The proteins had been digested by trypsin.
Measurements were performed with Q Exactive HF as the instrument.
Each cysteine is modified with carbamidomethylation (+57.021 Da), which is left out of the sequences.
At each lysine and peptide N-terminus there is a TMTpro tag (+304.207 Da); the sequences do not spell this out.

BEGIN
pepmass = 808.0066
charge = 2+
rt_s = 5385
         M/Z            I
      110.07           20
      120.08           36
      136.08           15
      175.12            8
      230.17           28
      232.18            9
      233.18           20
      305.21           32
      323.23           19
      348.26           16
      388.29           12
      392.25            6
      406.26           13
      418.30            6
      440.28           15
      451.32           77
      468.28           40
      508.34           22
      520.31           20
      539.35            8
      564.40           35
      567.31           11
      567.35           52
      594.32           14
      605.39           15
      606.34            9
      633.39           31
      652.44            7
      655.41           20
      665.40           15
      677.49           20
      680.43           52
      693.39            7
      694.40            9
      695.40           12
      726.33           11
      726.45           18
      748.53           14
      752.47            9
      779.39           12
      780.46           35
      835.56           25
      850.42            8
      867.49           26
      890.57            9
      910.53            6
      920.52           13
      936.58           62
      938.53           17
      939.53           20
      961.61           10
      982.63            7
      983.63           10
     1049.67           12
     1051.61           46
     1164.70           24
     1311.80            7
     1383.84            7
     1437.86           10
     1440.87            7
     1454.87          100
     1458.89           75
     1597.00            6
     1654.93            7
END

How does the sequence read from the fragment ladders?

With m/z 808.0066 and charge 2+, the precursor has a neutral mass of 1613.999 Da.

y series, C-terminal end first, starting from the mass of water plus a proton (19.018):
y1 451.32: +432.30 = K(+304.21)
y2 564.40: +113.08 = L/I
y3 677.49: +113.09 = L/I
y4 748.53: +71.04 = A
y5 835.56: +87.03 = S
y6 982.63: +147.07 = F
Going from the last y ion to the whole peptide (MH+): 632.38 = a gap of unknown composition

From the N-terminus, the b series, with one proton (1.007) as its origin:
b1 406.26: +405.25 = T with the terminal +304.21
b2 520.31: +114.05 = N
b3 633.39: +113.08 = L/I
b4 780.46: +147.07 = F
b5 867.49: +87.03 = S
b6 938.53: +71.04 = A
b7 1051.61: +113.08 = L/I
b8 1164.70: +113.09 = L/I
Mass difference, last b ion to MH+ minus H2O: 432.30 = K(+304.21)

The peptide in the match is TNLFSALIK, at 1614.000 Da by calculation. The ladders do not distinguish L from I.

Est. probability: 0.99
What each peak is:
451.32	y1+
564.40	y2+
677.49	y3+
748.53	y4+
835.56	y5+
982.63	y6+
406.26	b1+
520.31	b2+
633.39	b3+
780.46	b4+
867.49	b5+
938.53	b6+
1051.61	b7+
1164.70	b8+
539.35	y7-H2O++
920.52	b6-H2O+
605.39	a3+
752.47	a4+
910.53	a6+
120.08	imm F
305.21	intact tag
939.53	b6+ isotope